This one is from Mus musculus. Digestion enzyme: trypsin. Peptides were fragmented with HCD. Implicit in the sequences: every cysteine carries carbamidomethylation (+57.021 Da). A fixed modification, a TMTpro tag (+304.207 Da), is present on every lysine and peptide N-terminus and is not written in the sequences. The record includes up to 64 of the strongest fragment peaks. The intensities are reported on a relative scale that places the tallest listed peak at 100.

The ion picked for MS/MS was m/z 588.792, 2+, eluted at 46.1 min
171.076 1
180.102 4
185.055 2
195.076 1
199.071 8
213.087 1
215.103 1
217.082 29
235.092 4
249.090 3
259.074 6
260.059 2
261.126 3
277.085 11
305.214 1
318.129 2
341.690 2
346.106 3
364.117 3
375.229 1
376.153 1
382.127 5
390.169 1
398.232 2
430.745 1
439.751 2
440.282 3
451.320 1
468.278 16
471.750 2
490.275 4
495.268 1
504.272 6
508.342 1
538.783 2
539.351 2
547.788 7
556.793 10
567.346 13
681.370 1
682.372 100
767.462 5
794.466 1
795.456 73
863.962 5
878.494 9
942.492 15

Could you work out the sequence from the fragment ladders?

At charge 2+, a precursor m/z of 588.792 gives a neutral mass of 1175.569 Da.

Start at 1.007 (a proton) and follow the b series from the N-terminus:
b1 468.278: +467.271 = Y with the terminal +304.21
b2 567.346: +99.068 = V
b3 682.372: +115.026 = D
b4 795.456: +113.084 = L/I
b5 942.492: +147.036 = M(+15.99)
Whole peptide (MH+, less water) minus the last b ion: 216.07 = possibly D + T, or E + S (order not shown)

These singly charged ions give only part of the sequence: YVDLM(ox)[216.07 Da]. Leu and Ile weigh the same, so both are written L.

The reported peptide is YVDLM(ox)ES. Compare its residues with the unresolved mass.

- ES: calculated 216.075, observed 216.07
The whole peptide comes to 1175.570 Da, against 1175.569 measured.

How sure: 99%
Assigned peaks:
ion	m/z
b3	682.372
b4	795.456
y2-H2O	217.082
b1	468.278
b5	942.492
b2	567.346
internal M(ox)E	277.085
parent-CH4SO 2+	556.793
b5-CH4SO	878.494
internal M(ox)E-H2O	259.074
y3	382.127
a4	767.462
y2	235.092
y3-H2O	364.117
internal M(ox)E-CO	249.090
internal LM(ox)	261.126
a1	440.282
a2	539.351
y3-CH4SO	318.129
internal LM(ox)E	390.169
internal VD	215.103
tag ion	305.214
internal DLM(ox)	376.153